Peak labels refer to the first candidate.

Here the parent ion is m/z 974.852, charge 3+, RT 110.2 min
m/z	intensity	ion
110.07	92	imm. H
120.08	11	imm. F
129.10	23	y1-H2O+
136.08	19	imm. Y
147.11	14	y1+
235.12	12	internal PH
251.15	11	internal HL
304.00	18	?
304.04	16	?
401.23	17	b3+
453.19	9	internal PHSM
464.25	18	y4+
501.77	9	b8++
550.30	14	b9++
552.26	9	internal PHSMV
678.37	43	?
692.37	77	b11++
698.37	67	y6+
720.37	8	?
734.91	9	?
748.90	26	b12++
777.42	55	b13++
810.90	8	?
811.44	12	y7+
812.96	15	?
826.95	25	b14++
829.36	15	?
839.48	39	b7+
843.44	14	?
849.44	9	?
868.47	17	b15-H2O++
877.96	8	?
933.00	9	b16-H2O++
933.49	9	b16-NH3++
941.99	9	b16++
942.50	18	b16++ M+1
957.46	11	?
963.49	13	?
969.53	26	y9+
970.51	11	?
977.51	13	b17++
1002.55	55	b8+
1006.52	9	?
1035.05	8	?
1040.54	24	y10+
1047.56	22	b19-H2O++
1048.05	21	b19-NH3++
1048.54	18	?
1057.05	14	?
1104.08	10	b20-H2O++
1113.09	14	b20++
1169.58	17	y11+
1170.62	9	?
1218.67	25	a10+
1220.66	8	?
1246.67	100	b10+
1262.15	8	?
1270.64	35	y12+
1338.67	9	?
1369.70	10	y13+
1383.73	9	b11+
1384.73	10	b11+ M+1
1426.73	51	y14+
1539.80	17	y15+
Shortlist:
- MLRPLVEYPFHLGVTEAGTLPHSMVK 99%
Calculated monoisotopic mass: 2921.5296 Da | Explained intensity: 79% | Bonds covered: 16 of 25 | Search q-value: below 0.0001 | Protein's organism: Helicobacter cinaedi | Order not fixed by the main ion series: M1-R3, P4-E7, G18-T19, P21-H22, S23-V25

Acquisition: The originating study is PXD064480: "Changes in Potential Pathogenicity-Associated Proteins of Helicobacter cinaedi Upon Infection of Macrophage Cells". Source organism: Helicobacter cinaedi CCUG 18818 = ATCC BAA-847. The sample: strain: ATCC BAA-847. Enzyme used for proteolysis: trypsin. The measurements were made on Q Exactive HF.